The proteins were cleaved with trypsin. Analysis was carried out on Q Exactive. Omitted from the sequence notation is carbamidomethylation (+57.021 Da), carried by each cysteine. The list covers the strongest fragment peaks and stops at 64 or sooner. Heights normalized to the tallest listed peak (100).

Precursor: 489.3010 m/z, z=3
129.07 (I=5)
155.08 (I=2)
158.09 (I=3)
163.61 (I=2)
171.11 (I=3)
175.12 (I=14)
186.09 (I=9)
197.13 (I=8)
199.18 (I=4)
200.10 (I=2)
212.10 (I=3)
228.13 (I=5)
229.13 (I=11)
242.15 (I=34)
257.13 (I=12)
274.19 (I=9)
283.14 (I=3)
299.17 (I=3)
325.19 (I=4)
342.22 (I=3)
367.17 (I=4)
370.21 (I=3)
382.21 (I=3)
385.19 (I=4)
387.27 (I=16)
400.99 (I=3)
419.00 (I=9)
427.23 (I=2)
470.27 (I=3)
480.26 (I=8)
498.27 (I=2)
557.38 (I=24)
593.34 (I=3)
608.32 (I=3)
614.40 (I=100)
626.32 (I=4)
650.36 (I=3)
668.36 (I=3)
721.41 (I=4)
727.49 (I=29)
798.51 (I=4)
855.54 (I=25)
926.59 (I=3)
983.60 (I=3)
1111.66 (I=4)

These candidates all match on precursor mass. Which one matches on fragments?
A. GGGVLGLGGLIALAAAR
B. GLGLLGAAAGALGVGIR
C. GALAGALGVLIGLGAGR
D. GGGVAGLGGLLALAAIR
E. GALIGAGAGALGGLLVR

Result: E, GALIGAGAGALGGLLVR. b and y ions matched to peaks: 4 for A, 4 for B, 5 for C, 4 for D and 14 for E.

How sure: 99%
Fragment assignments: 175.12 y1 | 274.19 y2 | 387.27 y3 | 557.38 y5 | 614.40 y6 | 727.49 y7 | 798.51 y8 | 855.54 y9 | 926.59 y10 | 983.60 y11 | 1111.66 y13 | 129.07 b2 | 242.15 b3 | 668.36 b9 | 158.09 y1-NH3 | 593.34 b8-H2O | 650.36 b9-H2O | 721.41 b10-H2O | 171.11 internal IG | 186.09 internal GAG | 200.10 internal AGA | 228.13 internal LGG | 299.17 internal IGAG